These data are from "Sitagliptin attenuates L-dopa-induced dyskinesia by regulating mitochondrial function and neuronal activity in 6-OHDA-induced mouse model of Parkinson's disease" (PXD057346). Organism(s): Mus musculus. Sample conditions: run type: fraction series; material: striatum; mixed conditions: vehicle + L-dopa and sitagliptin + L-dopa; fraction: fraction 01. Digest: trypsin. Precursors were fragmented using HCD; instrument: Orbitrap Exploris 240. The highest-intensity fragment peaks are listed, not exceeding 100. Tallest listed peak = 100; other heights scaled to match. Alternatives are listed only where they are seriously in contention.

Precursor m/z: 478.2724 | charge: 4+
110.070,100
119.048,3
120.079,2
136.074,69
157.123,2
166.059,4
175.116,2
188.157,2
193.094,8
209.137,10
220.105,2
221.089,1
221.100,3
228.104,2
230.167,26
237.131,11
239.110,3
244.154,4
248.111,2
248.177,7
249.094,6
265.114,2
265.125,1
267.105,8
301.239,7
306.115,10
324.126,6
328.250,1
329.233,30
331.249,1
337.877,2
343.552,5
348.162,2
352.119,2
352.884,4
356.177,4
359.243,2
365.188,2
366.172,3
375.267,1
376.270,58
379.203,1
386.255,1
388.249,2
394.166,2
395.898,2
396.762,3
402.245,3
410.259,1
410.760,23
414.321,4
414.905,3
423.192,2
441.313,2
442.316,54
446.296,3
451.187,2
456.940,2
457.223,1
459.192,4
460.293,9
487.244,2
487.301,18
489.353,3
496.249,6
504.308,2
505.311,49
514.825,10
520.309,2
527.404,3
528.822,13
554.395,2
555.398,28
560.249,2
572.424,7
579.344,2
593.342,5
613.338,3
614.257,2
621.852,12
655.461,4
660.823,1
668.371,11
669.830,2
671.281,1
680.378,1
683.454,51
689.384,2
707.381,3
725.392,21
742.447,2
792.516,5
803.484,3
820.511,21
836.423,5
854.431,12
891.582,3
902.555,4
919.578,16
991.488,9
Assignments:
376.270	y1 +K[TMT6plex]
505.311	y2 +E
668.371	y3 +Y
725.392	y4 +G
854.431	y5 +E
991.488	y6 +H
496.249	y6^2
329.233	b1 +[TMT6plex]-V
442.316	b2 +L
555.398	b3 +L
683.454	b4 +Q
820.511	b5 +H
410.760	b5^2
919.578	b6 +V
460.293	b6^2
528.822	b7^2 +H
352.884	b7^3
593.342	b8^2 +E
395.898	b8^3
621.852	b9^2 +G
414.905	b9^3
359.243	y1-17
487.301	y2-18
244.154	y2-18^2
707.381	y4-18
836.423	y5-18
487.244	y6-18^2
669.830	y9-17^2
803.484	b5-17
402.245	b5-17^2
902.555	b6-17
520.309	b7-17^2
613.338	b9-17^2
301.239	a1
414.321	a2
527.404	a3
655.461	a4
792.516	a5
891.582	a6
193.094	int. GY-28
209.137	int. HV-28
221.089	int. GY
237.131	int. HV
239.110	int. HE-28
249.094	int. HE-18
267.105	int. HE
306.115	int. HEG-18
324.126	int. HEG
348.162	int. VHE-18
365.188	int. QHV
366.172	int. VHE
379.203	int. LQH
423.192	int. VHEG
110.070	imm H
136.074	imm Y
230.167	whole tag
Possible sequences: {"[TMT6plex]-VLLQHVHEGYEK[TMT6plex]": "99%"}
Formula: C82[13C]8H142N20[15N]2O23 | Mass error: -11.6 ppm | Intensity explained: 88% | Backbone bonds with an ion: 11 of 11 | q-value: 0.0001 | Species: Mus musculus | Order not fixed by the main ion series: none